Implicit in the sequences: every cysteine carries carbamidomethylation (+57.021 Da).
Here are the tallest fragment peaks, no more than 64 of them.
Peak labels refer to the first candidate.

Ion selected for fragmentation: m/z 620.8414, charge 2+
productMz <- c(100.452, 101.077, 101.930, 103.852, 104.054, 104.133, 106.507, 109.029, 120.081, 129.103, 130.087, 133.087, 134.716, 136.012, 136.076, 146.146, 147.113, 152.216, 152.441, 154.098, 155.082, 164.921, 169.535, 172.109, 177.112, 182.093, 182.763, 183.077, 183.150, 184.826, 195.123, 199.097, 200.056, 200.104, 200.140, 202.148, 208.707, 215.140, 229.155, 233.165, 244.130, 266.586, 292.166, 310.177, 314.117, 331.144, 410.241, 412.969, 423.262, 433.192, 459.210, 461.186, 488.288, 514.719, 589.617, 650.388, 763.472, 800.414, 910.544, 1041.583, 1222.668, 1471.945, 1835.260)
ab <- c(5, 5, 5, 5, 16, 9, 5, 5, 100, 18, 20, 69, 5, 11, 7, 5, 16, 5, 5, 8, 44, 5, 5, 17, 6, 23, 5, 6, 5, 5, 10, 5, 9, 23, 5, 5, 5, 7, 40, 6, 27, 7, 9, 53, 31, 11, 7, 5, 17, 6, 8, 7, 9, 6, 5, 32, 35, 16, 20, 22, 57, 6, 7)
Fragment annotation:
y1 +K	147.113
y2 +Y	310.177
y3 +I	423.262
y5 +NL	650.388
y6 +L	763.472
y7 +F	910.544
y8 +M	1041.583
b2 +QA	200.104
b3 +M	331.144
y1-H2O	129.103
y1-NH3	130.087
y2-H2O	292.166
b2-H2O	182.093
b2-NH3	183.077
b3-NH3	314.117
b4-NH3	461.186
b7-H2O	800.414
a2	172.109
FLNL internal	488.288
imm(M)	104.054
imm(F)	120.081
imm(Y)	136.076
Match: QAMFLNLIYK (99%)
Modifications: none; Molecular formula: C59H93N13O14S; Calculated monoisotopic mass: 1239.6686 Da; Intensity explained: 53%; Bond coverage: 7 of 9; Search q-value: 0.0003; Protein: CCAAT/enhancer-binding protein zeta (Cebpz, P53569); Residues: 563-572; Order not fixed by the main ion series: Q1-A2, N6-L7

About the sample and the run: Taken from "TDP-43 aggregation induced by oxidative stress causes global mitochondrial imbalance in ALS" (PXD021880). The sample was prepared from Mus musculus. Digested with trypsin. Spectra were acquired on Q Exactive HF. Where isotope peaks gave a fragment's charge, it was converted to its singly charged m/z.